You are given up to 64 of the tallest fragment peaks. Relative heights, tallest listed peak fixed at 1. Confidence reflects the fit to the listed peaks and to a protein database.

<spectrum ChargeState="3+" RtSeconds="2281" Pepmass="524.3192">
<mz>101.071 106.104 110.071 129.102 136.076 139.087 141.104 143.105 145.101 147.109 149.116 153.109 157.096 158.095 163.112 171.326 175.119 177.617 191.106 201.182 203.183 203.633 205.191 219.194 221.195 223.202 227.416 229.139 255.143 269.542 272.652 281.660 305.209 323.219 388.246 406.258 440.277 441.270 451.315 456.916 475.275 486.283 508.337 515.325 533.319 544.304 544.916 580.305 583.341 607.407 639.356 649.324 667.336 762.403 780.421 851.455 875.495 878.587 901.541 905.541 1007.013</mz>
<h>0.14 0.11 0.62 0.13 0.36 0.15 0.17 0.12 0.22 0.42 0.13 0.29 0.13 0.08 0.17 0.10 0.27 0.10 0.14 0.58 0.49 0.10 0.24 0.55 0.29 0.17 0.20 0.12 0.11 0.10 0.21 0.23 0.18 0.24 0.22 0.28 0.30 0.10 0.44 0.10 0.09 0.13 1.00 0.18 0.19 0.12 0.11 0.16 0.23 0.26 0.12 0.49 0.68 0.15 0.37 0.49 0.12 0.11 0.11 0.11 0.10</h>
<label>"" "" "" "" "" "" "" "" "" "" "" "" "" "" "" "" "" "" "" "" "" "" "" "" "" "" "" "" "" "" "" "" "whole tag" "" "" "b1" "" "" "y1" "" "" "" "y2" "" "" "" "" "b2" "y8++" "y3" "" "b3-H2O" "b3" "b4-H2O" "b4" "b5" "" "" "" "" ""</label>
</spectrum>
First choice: [iTRAQ8plex]-TC[Propionamide]SIALVGK[iTRAQ8plex]
Conf.: probable
Modifications: an iTRAQ 8-plex tag on the N-terminus, propionamide on C2 and an iTRAQ 8-plex tag on K9 | Formula: C55[13C]14H123N17[15N]2O19S | Intensity explained: 33% | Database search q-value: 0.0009 | Measured neutral mass: 1569.936 Da | Residues the ladder does not order: none

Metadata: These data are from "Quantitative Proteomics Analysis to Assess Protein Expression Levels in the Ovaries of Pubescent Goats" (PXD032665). Sample: Capra hircus. Sample details: strain: Anhui white goat; material: ovary; itraq mix: prepubertal and pubertal ovaries. The peptides come from proteins digested with trypsin. These spectra were measured on Q Exactive HF.